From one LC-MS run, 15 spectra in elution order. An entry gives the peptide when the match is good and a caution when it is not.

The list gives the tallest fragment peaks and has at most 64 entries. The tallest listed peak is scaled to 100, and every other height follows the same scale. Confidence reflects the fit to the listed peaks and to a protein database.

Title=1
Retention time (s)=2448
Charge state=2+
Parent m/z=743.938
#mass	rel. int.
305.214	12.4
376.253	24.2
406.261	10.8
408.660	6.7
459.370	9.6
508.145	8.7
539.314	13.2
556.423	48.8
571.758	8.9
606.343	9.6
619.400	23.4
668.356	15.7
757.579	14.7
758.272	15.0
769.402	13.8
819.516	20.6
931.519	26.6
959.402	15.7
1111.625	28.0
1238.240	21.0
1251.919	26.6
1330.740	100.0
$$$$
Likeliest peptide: no peptide assigned

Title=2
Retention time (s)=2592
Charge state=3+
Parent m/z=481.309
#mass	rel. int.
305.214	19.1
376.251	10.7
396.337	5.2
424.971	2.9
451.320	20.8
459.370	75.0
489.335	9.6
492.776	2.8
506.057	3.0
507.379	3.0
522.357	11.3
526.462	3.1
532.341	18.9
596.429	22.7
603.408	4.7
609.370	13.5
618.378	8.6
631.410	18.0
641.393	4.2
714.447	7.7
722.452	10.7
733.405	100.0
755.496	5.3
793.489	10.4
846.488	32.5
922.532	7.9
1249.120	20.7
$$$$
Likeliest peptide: no peptide assigned

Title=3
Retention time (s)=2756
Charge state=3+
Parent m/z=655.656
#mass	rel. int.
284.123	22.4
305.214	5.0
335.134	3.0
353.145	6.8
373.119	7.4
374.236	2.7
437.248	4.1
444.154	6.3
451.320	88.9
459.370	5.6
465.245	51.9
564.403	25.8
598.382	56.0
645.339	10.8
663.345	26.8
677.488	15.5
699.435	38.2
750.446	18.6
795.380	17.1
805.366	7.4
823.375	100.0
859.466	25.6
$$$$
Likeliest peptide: [+304.2071]-C[+57.0215]PTC[+57.0215]PDAC[+57.0215]TFK[+304.2071] (confidence 99%)
Theoretical neutral mass: 1963.9451 Da; Protein match: Integrin beta-3 (ITGB3, P05106); Stretches of unproven order: P2-T3, P5-A7
Assignments: b4 (823.375), y1 (451.320), y2 (598.382), b1 (465.245), y3 (699.435), b3 (663.345), y4 (859.466), int. PDA (284.123), a4 (795.380), b3-H2O (645.339), b4-H2O (805.366), int. C[+57.0215]PD (373.119), int. C[+57.0215]PDA (444.154), whole tag (305.214), a1 (437.248)

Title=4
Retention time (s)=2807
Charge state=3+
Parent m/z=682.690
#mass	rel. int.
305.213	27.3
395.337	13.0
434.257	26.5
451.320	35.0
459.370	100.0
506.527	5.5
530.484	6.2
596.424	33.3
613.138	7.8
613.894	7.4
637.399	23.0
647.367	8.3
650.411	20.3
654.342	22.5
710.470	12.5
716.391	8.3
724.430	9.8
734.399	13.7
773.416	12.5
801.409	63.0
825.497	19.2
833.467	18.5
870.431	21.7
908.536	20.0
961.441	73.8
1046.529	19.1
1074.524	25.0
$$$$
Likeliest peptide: [+304.2071]-EVNSVNC[+57.0215]NTSWK[+304.2071] (confidence 99%)
Theoretical neutral mass: 2045.0497 Da; Stretches of unproven order: V2-N3, N6-T9
Assignments: y1 (451.320), whole tag (305.213), b1 (434.257), y2 (637.399), b5 (833.467), b4 (734.399), y3 (724.430), b3 (647.367), b4-H2O (716.391)

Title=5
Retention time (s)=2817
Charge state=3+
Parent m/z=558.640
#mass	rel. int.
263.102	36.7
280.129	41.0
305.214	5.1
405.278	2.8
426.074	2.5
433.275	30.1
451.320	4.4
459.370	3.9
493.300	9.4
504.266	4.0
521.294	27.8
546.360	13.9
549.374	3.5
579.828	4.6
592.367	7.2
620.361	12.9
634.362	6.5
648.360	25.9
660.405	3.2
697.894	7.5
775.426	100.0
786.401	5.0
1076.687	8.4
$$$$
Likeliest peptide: [+304.2071]-QINDIRNHVNF (confidence 99%)
Theoretical neutral mass: 1672.8970 Da; Protein match: Nuclear pore complex protein Nup88 (NUP88, Q99567); Stretches of unproven order: R6-N7, N10-F11
Assignments: b4 (775.426), y2 (280.129), y2-NH3 (263.102), b1 (433.275), int. IRNH (521.294), b8²⁺ (648.360), b2 (546.360), b9²⁺ (697.894), whole tag (305.214), y6 (786.401), b7²⁺ (579.828), b3 (660.405), a1 (405.278)

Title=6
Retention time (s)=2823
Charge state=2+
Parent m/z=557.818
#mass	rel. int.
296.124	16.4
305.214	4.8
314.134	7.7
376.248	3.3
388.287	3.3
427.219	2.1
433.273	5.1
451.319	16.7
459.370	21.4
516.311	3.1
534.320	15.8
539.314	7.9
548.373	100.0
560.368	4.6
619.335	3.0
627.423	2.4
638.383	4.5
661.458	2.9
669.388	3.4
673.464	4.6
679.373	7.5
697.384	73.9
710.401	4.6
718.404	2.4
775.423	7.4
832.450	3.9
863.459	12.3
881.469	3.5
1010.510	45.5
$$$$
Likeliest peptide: unidentified

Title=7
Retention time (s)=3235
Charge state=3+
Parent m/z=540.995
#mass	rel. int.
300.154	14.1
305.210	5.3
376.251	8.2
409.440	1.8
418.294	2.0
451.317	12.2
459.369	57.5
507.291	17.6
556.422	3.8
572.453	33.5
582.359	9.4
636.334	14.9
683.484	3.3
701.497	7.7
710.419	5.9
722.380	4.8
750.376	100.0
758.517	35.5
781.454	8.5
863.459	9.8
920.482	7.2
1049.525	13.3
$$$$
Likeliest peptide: not identified

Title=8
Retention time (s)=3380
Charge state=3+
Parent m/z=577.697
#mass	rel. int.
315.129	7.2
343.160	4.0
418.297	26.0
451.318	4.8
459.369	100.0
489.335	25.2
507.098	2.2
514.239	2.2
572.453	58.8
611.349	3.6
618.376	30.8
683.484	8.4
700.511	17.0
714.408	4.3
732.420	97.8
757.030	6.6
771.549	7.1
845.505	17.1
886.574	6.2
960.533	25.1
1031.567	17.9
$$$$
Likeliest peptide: no peptide assigned

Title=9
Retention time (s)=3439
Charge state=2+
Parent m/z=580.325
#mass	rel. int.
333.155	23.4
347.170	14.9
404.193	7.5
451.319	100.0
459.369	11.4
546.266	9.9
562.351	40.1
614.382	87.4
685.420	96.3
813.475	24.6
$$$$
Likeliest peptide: [+42.0106]-M[+15.9949]TLAAYK[+304.2071] (confidence 50%); or something unlisted (confidence 50%)
Assignments: y1 (451.319), y3 (685.420), y2 (614.382)

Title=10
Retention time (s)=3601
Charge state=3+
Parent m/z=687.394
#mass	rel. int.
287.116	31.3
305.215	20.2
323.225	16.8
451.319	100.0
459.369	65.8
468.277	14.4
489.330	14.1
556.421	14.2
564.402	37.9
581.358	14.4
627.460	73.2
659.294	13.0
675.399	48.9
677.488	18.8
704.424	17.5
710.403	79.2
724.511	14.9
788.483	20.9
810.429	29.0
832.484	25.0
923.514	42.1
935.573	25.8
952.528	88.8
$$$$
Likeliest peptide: [+304.2071]-YLEC[+57.0215]RVEEIIK[+304.2071] (confidence 95%)
Theoretical neutral mass: 2059.1633 Da; Protein match: Protein phosphatase 1A (PPM1A, P35813); Stretches of unproven order: C4-V6
Assignments: y1 (451.319), b3 (710.403), y2 (564.402), y5 (935.573), whole tag (305.215), y3 (677.488), b2 (581.358), b1 (468.277)

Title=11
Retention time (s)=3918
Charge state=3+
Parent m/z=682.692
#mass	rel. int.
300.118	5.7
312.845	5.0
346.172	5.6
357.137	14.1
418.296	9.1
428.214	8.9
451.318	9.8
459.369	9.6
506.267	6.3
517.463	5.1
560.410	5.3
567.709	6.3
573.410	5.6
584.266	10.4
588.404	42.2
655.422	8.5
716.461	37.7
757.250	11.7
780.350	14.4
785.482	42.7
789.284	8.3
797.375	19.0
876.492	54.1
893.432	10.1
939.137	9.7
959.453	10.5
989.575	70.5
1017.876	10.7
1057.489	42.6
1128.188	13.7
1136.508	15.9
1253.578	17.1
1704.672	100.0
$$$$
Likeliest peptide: [+304.2071]-LGLQC[+57.0215]LPSDGVQNVNQ (confidence 90%)
Theoretical neutral mass: 2045.0536 Da; Protein match: Reduced folate transporter (SLC19A1, P41440); Stretches of unproven order: G2-L3, P7-Q16
Assignments: b6 (989.575), b5 (876.492), y10 (1057.489), b3 (588.404), b4 (716.461), int. PSDG (357.137), int. PSDGVQ (584.266), b1 (418.296), int. PSD (300.118), a3 (560.410)

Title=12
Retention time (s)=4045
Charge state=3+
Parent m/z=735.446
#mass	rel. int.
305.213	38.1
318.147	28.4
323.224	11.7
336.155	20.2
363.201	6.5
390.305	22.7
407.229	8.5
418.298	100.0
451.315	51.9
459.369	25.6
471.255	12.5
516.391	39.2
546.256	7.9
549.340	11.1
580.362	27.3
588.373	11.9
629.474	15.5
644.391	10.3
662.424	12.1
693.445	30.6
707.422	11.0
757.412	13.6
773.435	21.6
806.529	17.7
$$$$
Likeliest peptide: [+304.2071]-LPEEIQRDILLEK[+304.2071] (confidence 90%)
Theoretical neutral mass: 2203.3073 Da; Protein match: Mannosyl-oligosaccharide 1,2-alpha-mannosidase IA (MAN1A1, P33908); Stretches of unproven order: P2-E3, I5-I9
Assignments: b1 (418.298), y1 (451.315), whole tag (305.213), y3 (693.445), y2 (580.362), a1 (390.305), b4 (773.435), y4 (806.529), b3 (644.391)

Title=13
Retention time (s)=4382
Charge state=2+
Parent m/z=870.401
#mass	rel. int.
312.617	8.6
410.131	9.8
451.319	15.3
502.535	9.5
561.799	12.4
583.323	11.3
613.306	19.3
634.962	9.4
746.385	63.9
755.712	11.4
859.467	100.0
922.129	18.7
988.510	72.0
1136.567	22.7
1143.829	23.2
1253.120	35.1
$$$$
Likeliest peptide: [+304.2071]-FMYLEGNADSAMS (confidence 90%)
Theoretical neutral mass: 1738.7867 Da; Protein match: Tumor necrosis factor receptor superfamily member 10B (TNFRSF10B, O14763); Stretches of unproven order: F1-M2, G6-S13
Assignments: b4 (859.467), b5 (988.510), b3 (746.385), b2 (583.323)

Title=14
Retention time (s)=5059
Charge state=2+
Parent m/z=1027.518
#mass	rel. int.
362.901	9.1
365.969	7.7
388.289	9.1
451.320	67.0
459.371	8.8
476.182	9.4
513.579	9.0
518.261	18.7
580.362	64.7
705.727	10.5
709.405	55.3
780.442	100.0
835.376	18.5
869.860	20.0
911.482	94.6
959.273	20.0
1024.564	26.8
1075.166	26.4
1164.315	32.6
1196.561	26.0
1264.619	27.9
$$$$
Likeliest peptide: none found

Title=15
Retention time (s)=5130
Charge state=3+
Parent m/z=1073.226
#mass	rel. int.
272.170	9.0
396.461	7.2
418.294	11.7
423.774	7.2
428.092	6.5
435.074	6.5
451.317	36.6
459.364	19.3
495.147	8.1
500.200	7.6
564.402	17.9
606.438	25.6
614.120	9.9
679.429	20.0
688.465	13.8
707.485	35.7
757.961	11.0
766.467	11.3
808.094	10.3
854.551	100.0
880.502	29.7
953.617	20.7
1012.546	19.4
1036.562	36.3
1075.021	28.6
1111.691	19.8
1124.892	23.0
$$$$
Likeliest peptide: no reliable match

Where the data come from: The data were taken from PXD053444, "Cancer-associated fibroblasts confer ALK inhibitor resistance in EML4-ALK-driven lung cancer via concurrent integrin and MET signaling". The sample analysed here came from Homo sapiens. Recorded for this sample: run type: fraction series; extract: whole proteome (no phospho-enrichment); tmt channels: vehicle (DMSO) or ALK inhibitor (AL1), monoculture or coculture with fibroblasts, 4 replicates each; fraction: 14. Enzyme used for proteolysis: trypsin. Recorded on Q Exactive.